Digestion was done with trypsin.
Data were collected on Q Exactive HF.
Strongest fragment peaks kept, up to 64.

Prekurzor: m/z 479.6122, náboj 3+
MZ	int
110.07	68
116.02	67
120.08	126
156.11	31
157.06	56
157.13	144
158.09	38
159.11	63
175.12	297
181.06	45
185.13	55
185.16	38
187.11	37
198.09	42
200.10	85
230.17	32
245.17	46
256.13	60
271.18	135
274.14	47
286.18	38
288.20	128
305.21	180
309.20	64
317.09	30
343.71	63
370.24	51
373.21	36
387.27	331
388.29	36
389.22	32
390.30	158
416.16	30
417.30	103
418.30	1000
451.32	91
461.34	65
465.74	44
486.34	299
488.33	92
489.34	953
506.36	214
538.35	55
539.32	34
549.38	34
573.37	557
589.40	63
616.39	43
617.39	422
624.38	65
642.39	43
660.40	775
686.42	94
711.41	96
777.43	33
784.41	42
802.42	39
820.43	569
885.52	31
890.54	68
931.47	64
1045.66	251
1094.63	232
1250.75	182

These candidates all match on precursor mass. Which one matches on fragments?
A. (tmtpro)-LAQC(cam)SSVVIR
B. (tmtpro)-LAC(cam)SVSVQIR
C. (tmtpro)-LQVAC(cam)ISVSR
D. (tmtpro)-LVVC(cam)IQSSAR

Chosen: A ((tmtpro)-LAQC(cam)SSVVIR).

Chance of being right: 99%
Peak assignments: [(175.12, "y1"), (288.20, "y2"), (387.27, "y3"), (486.34, "y4"), (573.37, "y5"), (660.40, "y6"), (820.43, "y7"), (418.30, "b1"), (489.34, "b2"), (617.39, "b3"), (777.43, "b4"), (158.09, "y1-NH3"), (271.18, "y2-NH3"), (370.24, "y3-NH3"), (642.39, "y6-H2O"), (802.42, "y7-H2O"), (931.47, "y8-NH3"), (465.74, "y8-H2O++"), (390.30, "a1"), (461.34, "a2"), (589.40, "a3"), (159.11, "internal SV-CO"), (187.11, "internal SV"), (200.10, "internal AQ"), (256.13, "internal SSV-H2O"), (274.14, "internal SSV"), (286.18, "internal SVV"), (373.21, "internal SSVV"), (305.21, "whole tag")]